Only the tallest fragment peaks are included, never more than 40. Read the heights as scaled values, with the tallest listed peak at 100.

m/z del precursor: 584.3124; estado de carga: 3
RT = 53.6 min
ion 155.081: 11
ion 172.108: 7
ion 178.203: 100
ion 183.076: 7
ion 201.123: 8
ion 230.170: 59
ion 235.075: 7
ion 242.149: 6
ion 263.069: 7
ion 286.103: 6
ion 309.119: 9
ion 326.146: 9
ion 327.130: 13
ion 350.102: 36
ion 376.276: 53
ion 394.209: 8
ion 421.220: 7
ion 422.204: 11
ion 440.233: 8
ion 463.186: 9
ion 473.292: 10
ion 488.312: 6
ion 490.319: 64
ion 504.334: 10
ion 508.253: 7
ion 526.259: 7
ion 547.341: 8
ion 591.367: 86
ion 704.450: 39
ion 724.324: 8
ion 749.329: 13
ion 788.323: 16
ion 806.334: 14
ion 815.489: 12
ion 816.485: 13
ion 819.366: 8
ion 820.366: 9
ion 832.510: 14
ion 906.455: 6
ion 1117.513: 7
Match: QAGSISM[+15.9949]DLQLTNK[+229.1629] (0.90)
PTMs: oxidation on M7 and a TMT 6/10/11-plex tag on K14
Mass error: +1.1 ppm
Bonds covered: 6 of 13
Source protein: AP-1 complex subunit beta-1 (Ap1b1, O35643)
Neutral mass: 1749.915 Da
Peak labels: 591.37: y3; 490.32: y2; 230.17: intact tag; 376.28: y1; 704.45: y4; 350.10: int. SM[+15.9949]D; 788.32: b8-H2O; 806.33: b8; 832.51: y5; 327.13: b4-NH3; 815.49: y5-NH3; 326.15: b4-H2O; 463.19: int. ISM[+15.9949]D; 201.12: int. SI; 183.08: b2-NH3; 235.08: int. SM[+15.9949]; 526.26: b6-H2O; 263.07: int. M[+15.9949]D; 172.11: a2; 242.15: int. LQ

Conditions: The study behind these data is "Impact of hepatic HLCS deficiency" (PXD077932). Organism(s): Mus musculus. Experimental condition: run type: fraction series; material: liver; genotype: Hlcs floxed; time: 24 h fasted; tmt mix: eGFP-injected control and iCre-injected Hlcs liver knockout; fraction: 19. enzyme=trypsin. Note that the data were acquired on Orbitrap Fusion Lumos with HCD fragmentation.